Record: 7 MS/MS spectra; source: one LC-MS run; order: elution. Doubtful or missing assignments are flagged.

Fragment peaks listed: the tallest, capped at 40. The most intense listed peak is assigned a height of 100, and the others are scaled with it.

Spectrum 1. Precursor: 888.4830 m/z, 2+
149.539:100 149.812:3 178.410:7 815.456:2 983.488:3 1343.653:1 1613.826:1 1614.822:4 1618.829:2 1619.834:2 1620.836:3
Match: (+304.21)-NQWIDNVEK(+304.21) with a sodium ion in place of a proton (+21.982 Da) (unlocalised)
Confidence: 40%
Could also be: anything else - 60%
Annotation:
983.488: b5+

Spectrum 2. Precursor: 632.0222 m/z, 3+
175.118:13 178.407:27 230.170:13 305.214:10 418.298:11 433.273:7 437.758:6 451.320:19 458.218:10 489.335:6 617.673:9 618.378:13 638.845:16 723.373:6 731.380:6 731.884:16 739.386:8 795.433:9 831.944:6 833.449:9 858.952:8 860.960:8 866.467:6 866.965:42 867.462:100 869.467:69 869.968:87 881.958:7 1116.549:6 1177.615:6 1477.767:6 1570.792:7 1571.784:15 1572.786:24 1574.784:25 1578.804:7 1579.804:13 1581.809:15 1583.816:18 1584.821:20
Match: (+304.21)-LAEVGQYEQVK(+304.21) and a sodium ion in place of a proton (+21.982 Da), position not fixed by the fragments
Confidence: 40%
Could also be: anything else - 60%
Annotation:
305.214: tag ion
418.298: b1+
451.320: y1+
489.335: b2+
618.378: b3+
638.845: y8++
1177.615: y7+

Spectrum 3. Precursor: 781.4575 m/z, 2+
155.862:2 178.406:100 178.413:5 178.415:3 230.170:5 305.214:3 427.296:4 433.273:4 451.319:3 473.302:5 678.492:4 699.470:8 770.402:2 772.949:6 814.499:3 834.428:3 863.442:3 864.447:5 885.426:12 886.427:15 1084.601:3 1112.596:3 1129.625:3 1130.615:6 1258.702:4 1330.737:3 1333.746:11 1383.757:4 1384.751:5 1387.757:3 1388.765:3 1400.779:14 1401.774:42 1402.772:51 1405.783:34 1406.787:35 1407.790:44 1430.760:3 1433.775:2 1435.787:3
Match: (+304.21)-QSVEDILK(+304.21), carrying a sodium ion in place of a proton (+21.982 Da) at an undetermined site
Confidence: 40%
Could also be: anything else - 60%
Annotation:
305.214: tag ion
433.273: b1+
451.319: y1+
772.949: parent-NH3++
814.499: y4+
885.426: b5+

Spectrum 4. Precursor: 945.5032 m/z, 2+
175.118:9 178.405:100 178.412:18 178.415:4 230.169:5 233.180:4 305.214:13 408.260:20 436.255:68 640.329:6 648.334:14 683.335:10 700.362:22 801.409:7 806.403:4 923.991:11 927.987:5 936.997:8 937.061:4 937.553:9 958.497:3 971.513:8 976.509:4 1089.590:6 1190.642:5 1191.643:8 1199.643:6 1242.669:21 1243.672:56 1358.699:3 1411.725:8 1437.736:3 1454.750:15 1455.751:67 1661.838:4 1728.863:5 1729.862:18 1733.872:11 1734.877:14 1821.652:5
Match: (+304.21)-MPDGTLGLTPPTTER
Confidence: 99%
Annotation:
175.118: y1+
305.214: tag ion
408.260: a1+
436.255: b1+
648.334: b3+
683.335: y6-NH3+
700.362: y6+
801.409: y7+
806.403: b5+
936.997: parent-NH3++
958.497: b7-H2O+
971.513: y9+
976.509: b7+
1089.590: b8+
1190.642: b9+
1242.669: y12+
1454.750: y14+

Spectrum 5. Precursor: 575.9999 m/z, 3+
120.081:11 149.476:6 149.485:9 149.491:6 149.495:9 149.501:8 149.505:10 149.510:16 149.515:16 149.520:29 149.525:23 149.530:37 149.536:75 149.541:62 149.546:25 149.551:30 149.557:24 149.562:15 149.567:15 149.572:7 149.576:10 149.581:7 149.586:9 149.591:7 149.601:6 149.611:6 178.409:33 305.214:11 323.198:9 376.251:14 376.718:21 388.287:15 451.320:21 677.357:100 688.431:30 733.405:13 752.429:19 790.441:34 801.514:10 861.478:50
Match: (+304.21)-AWDIAIAT(-18.01)M(+15.99)K(+304.21)
Confidence: 90%
Annotation:
305.214: tag ion
376.251: b1+
376.718: y4++
451.320: y1+
677.357: b3+
688.431: y4-CH4SO+
752.429: y4+
790.441: b4+
801.514: y5-CH4SO+
861.478: b5+

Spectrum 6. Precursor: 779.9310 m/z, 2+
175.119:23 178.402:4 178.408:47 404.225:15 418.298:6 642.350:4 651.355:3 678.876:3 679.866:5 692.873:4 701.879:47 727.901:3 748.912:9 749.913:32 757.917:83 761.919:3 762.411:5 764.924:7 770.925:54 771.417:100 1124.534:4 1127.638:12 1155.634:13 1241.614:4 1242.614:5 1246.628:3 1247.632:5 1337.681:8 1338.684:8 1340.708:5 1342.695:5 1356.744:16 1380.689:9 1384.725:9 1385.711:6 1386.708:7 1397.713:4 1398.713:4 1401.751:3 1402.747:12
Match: (+304.21)-LWTLVSEQTR with a sodium ion in place of a proton (+21.982 Da) (unlocalised)
Confidence: 30%
Could also be: anything else - 70%
Annotation:
175.119: y1+
404.225: y3+
418.298: b1+
770.925: parent-H2O++
771.417: parent-NH3++
1124.534: y9-NH3+
1127.638: a7+
1155.634: b7+

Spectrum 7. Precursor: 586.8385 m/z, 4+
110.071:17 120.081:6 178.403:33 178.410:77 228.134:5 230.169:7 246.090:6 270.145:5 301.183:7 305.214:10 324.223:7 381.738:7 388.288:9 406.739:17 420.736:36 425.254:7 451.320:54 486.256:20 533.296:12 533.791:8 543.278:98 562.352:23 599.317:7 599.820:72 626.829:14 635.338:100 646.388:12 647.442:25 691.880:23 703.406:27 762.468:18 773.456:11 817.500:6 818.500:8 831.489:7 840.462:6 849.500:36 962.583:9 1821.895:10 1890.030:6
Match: (+304.21)-NGGLGHMNIALLSDLT(-18.01)K(+304.21)
Confidence: 85%
Could also be: anything else - 15%
Annotation:
110.071: Imm-H
228.134: int NI
246.090: int MN
305.214: tag ion
324.223: y3++
381.738: y4++
420.736: b6++
425.254: y5++
451.320: y1+
486.256: b7++
533.296: b3+
543.278: b8++
599.820: b9++
626.829: b10-NH3++
635.338: b10++
646.388: b4+
647.442: y3+
691.880: b11++
703.406: b5+
762.468: y4+
831.489: y5-H2O+
840.462: b6+
849.500: y5+
962.583: y6+

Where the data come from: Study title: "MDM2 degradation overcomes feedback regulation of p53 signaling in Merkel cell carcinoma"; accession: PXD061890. The biological material was derived from Homo sapiens. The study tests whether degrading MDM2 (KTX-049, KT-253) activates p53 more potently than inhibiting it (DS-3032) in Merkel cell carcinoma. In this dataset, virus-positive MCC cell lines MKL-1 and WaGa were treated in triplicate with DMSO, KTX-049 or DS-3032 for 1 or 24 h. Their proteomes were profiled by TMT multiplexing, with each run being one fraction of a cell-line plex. The digest was prepared with trypsin. Instrument: Orbitrap Fusion Lumos (fragmentation by HCD).